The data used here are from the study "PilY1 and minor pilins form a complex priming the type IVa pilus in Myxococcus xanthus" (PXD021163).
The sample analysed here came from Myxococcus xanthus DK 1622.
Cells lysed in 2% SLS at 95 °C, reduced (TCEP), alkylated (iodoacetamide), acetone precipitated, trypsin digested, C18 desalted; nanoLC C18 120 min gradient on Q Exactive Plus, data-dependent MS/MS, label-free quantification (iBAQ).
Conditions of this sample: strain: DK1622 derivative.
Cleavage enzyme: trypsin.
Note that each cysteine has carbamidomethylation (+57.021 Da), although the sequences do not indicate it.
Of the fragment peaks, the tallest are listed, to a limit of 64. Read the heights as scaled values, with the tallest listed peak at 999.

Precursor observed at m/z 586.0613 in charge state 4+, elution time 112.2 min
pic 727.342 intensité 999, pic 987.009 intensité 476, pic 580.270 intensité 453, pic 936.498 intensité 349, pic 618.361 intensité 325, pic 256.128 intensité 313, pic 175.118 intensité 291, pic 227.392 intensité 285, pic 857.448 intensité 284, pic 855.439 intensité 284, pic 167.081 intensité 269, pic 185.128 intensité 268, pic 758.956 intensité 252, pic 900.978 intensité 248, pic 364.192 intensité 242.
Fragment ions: {"175.12": "y1+", "580.27": "y4+", "727.34": "y5+", "855.44": "y6+", "857.45": "y13++", "900.98": "y14++", "936.50": "y15++", "987.01": "y16++", "256.13": "b3+", "167.08": "b2-H2O+", "185.13": "int AL"}
Top candidate: PSALTASEIREAFLKFFEER - fairly confident
Mods: none
Calculated mass: 2340.2114 Da
Error: +2.0 ppm
Share of listed intensity explained: 79%
Backbone bonds with an ion: 9 of 19
Protein: Alanine--tRNA ligase (alaS, Q1D084)
Species: Myxococcus xanthus
Stretches of unproven order: P1-A3, E8-L14, F17-E19